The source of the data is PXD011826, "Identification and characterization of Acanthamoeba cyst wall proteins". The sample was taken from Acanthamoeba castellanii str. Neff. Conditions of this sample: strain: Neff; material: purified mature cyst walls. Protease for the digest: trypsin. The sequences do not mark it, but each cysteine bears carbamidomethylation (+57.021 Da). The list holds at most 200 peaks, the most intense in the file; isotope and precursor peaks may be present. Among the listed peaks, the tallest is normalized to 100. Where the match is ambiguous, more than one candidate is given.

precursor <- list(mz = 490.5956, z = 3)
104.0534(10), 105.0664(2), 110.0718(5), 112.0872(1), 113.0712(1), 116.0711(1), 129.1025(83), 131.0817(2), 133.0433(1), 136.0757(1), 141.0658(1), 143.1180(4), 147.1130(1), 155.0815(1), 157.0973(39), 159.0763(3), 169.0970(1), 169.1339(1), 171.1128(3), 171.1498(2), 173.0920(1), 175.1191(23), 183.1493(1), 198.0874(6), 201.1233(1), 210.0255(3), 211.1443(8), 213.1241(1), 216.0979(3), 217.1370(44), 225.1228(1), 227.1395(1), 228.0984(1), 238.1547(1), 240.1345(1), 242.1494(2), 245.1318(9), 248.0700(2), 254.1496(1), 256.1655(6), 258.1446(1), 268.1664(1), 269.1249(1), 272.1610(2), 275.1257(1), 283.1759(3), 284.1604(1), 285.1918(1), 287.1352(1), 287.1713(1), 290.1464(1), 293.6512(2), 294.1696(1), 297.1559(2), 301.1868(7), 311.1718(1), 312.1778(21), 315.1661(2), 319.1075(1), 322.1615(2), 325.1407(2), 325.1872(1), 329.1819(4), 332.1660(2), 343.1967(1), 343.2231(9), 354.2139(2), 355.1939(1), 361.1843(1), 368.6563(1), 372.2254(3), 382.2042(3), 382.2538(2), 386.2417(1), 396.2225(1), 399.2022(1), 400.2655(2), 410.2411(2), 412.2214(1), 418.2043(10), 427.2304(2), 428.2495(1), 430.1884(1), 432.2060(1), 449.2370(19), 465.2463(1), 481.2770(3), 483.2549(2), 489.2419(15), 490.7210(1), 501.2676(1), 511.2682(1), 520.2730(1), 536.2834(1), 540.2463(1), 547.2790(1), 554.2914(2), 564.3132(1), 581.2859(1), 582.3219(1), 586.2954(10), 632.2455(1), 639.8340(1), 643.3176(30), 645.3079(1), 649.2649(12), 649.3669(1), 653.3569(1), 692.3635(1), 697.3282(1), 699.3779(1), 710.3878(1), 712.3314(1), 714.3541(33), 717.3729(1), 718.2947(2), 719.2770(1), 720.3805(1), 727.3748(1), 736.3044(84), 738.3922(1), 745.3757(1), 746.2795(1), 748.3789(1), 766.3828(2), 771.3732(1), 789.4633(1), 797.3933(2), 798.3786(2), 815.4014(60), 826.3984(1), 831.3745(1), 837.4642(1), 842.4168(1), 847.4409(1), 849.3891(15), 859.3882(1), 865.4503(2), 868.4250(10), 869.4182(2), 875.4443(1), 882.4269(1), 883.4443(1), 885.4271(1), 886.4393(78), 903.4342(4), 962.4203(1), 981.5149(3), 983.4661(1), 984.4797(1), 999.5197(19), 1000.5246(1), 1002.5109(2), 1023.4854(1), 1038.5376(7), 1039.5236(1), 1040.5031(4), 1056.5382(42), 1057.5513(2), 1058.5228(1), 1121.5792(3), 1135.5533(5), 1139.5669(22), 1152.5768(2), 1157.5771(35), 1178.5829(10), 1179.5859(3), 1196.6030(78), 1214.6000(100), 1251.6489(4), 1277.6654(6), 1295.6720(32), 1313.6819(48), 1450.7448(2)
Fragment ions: 175.1191 -> y1, 312.1778 -> y2, 449.2370 -> y3, 225.1228 -> y3²⁺, 586.2954 -> y4, 293.6512 -> y4²⁺, 643.3176 -> y5, 322.1615 -> y5²⁺, 714.3541 -> y6, 815.4014 -> y7, 886.4393 -> y8, 999.5197 -> y9, 1056.5382 -> y10, 1313.6819 -> y13, 157.0973 -> b2, 256.1655 -> b3, 294.1696 -> y2-H2O, 432.2060 -> y3-NH3, 697.3282 -> y6-NH3, 797.3933 -> y7-H2O, 798.3786 -> y7-NH3, 399.2022 -> y7-H2O²⁺, 868.4250 -> y8-H2O, 981.5149 -> y9-H2O, 1038.5376 -> y10-H2O, 1039.5236 -> y10-NH3, 1196.6030 -> y12-H2O, 238.1547 -> b3-H2O, 396.2225 -> b5-H2O, 129.1025 -> a2, 131.0817 -> int. GT-CO, 141.0658 -> int. GT-H2O, 143.1180 -> int. GL-CO, 155.0815 -> int. AT-H2O, 159.0763 -> int. GT, 171.1128 -> int. GL, 173.0920 -> int. AT, 198.0874 -> int. GTG-H2O, 216.0979 -> int. GTG, 240.1345 -> int. VGT-H2O, 242.1494 -> int. GLA, 254.1496 -> int. TGL-H2O, 258.1446 -> int. VGT, 272.1610 -> int. TGL, 275.1257 -> int. HH, 315.1661 -> int. VGTG, 329.1819 -> int. GTGL, 343.1967 -> int. TGLA, 110.0718 -> H immonium, 112.0872 -> R-NH3 immonium, 1000.5246 -> y9 M+1
Candidate: GVVGTGLATAGHHHR (99%)
Formula: C62H100N24O18 | Precursor mass error: +0.2 ppm | Bonds covered: 12 of 14 | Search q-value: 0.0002 | From protein: CBS domain containing protein (ACA1_382260, L8GVX6) | Residues: 43-57 | Organism: Acanthamoeba castellanii | Observed mass: 1468.765 Da | Order not shown by the fragments: G1-V2, G4-T5